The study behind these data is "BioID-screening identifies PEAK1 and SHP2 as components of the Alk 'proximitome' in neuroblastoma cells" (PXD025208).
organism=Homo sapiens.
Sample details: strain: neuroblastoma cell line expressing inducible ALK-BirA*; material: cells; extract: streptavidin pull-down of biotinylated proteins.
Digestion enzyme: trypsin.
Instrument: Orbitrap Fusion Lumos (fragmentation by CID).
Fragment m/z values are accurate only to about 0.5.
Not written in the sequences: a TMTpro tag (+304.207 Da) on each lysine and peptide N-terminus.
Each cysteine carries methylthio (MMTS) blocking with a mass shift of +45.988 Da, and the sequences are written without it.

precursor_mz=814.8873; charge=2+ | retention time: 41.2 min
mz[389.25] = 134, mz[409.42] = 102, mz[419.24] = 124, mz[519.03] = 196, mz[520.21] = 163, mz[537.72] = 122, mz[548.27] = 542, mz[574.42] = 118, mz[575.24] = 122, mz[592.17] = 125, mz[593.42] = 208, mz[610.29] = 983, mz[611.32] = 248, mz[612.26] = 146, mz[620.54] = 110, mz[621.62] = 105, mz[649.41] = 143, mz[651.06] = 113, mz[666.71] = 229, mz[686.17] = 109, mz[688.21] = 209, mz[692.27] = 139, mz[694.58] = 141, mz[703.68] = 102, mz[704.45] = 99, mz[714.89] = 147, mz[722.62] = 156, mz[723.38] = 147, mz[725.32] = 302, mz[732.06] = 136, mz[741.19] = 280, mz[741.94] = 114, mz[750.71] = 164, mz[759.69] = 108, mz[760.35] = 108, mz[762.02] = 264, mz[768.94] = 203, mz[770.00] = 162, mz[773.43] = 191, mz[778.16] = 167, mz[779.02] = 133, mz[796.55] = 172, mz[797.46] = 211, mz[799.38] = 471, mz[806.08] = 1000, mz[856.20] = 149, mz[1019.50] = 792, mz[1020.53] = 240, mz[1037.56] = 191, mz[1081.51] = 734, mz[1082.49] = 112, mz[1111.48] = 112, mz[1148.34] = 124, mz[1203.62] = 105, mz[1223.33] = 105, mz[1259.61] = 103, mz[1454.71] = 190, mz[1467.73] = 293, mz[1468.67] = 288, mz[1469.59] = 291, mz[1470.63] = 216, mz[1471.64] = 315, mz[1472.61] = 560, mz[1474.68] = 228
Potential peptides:
1. NEPQMDSNYAR | 99%
Modified residues: only the fixed ones
Calculated monoisotopic mass: 1627.7585 Da
Precursor error: +0.9 ppm
Intensity explained: 38%
Cleavages seen: 6 of 10
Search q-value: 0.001
Taxon: Homo sapiens
Order not fixed by the main ion series: P3-Q4, S7-A10
Annotated peaks:
419.24 → b1
548.27 → b2
610.29 → y5
611.32 → y5 iso1
725.32 → y6
773.43 → b4
806.08 → parent-H2O^2
1019.50 → b6
1020.53 → b6 iso1
1081.51 → y9
1082.49 → y9 iso1
1203.62 → b8-NH3
1454.71 → b10